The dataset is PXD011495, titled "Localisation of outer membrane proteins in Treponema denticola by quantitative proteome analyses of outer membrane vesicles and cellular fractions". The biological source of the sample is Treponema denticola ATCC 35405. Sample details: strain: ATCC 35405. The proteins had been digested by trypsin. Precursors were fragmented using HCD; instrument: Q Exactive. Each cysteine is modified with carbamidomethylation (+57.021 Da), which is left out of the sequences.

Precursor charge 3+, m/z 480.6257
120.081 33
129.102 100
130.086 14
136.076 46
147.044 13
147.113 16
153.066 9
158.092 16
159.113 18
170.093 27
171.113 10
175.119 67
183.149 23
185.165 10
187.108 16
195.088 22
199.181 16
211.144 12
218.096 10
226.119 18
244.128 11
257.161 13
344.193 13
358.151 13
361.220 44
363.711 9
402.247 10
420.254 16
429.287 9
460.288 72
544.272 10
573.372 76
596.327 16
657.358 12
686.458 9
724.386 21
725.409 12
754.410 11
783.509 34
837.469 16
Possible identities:
#1 LGDKKDPLLVSVR (confidence 0.99)
Cleavages seen: 7 of 12
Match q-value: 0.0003
From protein: Pyruvate, phosphate dikinase (ppdK, Q73MK7)
Protein positions: 86-98
Order taken from the database: L1-G2, D3-D6, S11-V12
Ions assigned: 158.092 [y1-NH3], 159.113 [int(VS-CO)], 171.113 [b2], 175.119 [y1], 183.149 [int(PL-CO)], 187.108 [int(VS)], 211.144 [int(PL)], 244.128 [int(DK)], 257.161 [y2-NH3], 344.193 [y3-NH3], 361.220 [y3], 460.288 [y4], 573.372 [y5], 657.358 [b6], 686.458 [y6], 754.410 [b7], 783.509 [y7]